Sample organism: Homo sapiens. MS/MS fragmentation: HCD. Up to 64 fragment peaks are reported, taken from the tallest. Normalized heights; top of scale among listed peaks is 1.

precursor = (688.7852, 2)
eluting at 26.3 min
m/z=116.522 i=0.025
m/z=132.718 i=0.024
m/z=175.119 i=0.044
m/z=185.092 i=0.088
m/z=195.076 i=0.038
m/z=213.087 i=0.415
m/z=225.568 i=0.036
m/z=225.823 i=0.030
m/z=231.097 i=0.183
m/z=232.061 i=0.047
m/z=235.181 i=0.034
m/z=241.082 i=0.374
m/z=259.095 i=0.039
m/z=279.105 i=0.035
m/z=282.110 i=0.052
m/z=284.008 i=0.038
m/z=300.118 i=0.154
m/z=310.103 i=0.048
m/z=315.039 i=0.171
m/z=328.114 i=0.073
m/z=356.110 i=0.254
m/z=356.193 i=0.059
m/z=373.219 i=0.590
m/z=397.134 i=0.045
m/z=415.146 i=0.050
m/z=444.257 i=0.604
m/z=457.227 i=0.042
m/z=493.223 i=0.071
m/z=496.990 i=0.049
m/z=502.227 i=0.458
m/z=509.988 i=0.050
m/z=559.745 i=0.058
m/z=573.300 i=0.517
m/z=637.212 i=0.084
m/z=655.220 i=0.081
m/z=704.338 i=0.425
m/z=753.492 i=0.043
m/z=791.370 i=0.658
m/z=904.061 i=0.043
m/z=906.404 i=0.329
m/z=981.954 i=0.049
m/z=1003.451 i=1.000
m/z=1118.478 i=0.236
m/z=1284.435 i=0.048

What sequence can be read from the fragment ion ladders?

Taking the precursor at m/z 688.7852 with its charge of 2+, we get a neutral mass of 1375.556 Da.

From the C-terminus, the y series, with water plus one proton (19.018) as its origin:
y1 175.119: +156.101 = R
y3 373.219: +198.100 = a gap that may be P + T (this step gives no order)
y4 444.257: +71.038 = A
y5 573.300: +129.043 = E
y6 704.338: +131.038 = M
y7 791.370: +87.032 = S
y8 906.404: +115.034 = D
y9 1003.451: +97.047 = P
y10 1118.478: +115.027 = D
Step from the final y ion to the whole peptide (MH+): 258.09 = a mass that would fit E + E

Partial sequence: <gap 258.09>DPDSMEA<gap 198.100>R.

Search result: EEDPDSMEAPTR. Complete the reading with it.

258.09 = EE (calculated 258.085)
198.100 = PT (calculated 198.100)
The peptide's calculated mass is 1375.556 Da.

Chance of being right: 99%
Peak assignments:
175.119 → y_1
373.219 → y_3
444.257 → y_4
573.300 → y_5
704.338 → y_6
791.370 → y_7
906.404 → y_8
1003.451 → y_9
502.227 → y_9²⁺
1118.478 → y_10
559.745 → y_10²⁺
259.095 → b_2
356.193 → y_3-NH3
493.223 → y_9-H2O²⁺
241.082 → b_2-H2O
356.110 → b_3-H2O
655.220 → b_6-H2O
231.097 → a_2
185.092 → int(DP-CO)
213.087 → int(DP)
282.110 → int(PDS-H2O)
300.118 → int(PDS)
328.114 → int(DPD)
415.146 → int(DPDS)